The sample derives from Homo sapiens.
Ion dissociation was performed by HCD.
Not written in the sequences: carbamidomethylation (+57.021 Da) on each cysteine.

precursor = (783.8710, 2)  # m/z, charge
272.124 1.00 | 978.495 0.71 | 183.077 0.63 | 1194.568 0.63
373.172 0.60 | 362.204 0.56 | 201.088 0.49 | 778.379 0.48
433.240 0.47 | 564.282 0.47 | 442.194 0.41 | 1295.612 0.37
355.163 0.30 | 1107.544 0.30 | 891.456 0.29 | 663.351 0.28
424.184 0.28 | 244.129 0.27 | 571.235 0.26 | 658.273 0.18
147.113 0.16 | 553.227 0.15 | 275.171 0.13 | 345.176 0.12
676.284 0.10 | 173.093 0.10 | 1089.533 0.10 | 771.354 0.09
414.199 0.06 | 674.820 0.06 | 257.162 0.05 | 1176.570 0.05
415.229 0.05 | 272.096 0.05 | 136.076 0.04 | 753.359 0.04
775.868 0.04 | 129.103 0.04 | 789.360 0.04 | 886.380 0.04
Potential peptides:
1. (+42.01)-SAATSESLDVMASQK | 0.99
PTMs: acetylation on the N-terminus
Calculated mass: 1565.7243 Da
Error: +2.0 ppm
Explained intensity: 93%
From protein: Myelin basic protein (MBP, P02686)
Position in protein: 124-138
Residues whose order the peaks leave open: S1-A2
Assignments: 129.103 (y1-H2O); 147.113 (y1); 173.093 (a2); 183.077 (b2-H2O); 201.088 (b2); 244.129 (a3); 257.162 (y2-H2O); 272.124 (b3); 275.171 (y2); 345.176 (y3-NH3); 355.163 (b4-H2O); 362.204 (y3); 373.172 (b4); 415.229 (y4-H2O); 433.240 (y4); 442.194 (b5-H2O); 564.282 (y5); 571.235 (b6-H2O); 658.273 (b7-H2O); 663.351 (y6); 674.820 (y13-H2O++); 676.284 (b7); 771.354 (b8-H2O); 778.379 (y7); 789.360 (b8); 886.380 (b9-H2O); 891.456 (y8); 978.495 (y9); 1089.533 (y10-H2O); 1107.544 (y10); 1194.568 (y11); 1295.612 (y12)